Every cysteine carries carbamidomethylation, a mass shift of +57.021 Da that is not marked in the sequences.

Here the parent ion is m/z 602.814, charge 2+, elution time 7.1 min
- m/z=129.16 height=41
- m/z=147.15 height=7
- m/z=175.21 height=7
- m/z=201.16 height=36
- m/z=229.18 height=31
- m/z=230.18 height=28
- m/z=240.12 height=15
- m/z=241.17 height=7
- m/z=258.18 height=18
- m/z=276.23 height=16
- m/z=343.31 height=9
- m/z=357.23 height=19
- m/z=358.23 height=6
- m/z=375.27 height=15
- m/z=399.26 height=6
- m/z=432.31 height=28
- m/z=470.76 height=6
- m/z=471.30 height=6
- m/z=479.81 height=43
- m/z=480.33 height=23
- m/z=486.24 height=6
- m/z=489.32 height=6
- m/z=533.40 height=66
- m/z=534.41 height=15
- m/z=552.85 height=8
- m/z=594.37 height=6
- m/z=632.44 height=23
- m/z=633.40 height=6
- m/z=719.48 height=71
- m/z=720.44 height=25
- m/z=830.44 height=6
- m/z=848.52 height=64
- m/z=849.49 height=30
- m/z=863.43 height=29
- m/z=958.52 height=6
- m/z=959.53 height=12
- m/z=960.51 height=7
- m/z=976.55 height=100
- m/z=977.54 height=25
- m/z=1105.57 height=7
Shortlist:
1) VEQESVTGVTR, probability 0.99
Modifications: none | Theoretical neutral mass: 1203.6095 Da | Share of listed intensity explained: 77% | Measured neutral mass: 1203.613 Da | Stretches of unproven order: none
Annotation:
175.21 y1 +R
276.23 y2 +T
375.27 y3 +V
432.31 y4 +G
533.40 y5 +T
632.44 y6 +V
719.48 y7 +S
848.52 y8 +E
976.55 y9 +Q
1105.57 y10 +E
229.18 b2 +VE
357.23 b3 +Q
486.24 b4 +E
830.44 b8
958.52 y9-H2O
959.53 y9-NH3
479.81 y9-H2O 2+
201.16 a2
258.18 y2-H2O or y5-H2O 2+
534.41 y5 isotope
633.40 y6 isotope
720.44 y7 isotope
849.49 y8 isotope
960.51 y9-NH3 isotope
977.54 y9 isotope

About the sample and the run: Biological source: Nitrosopumilus maritimus SCM1. Protein cleavage by trypsin. Instrument = Orbitrap Fusion. Fragment masses are of low resolution, good to about 0.5 m/z.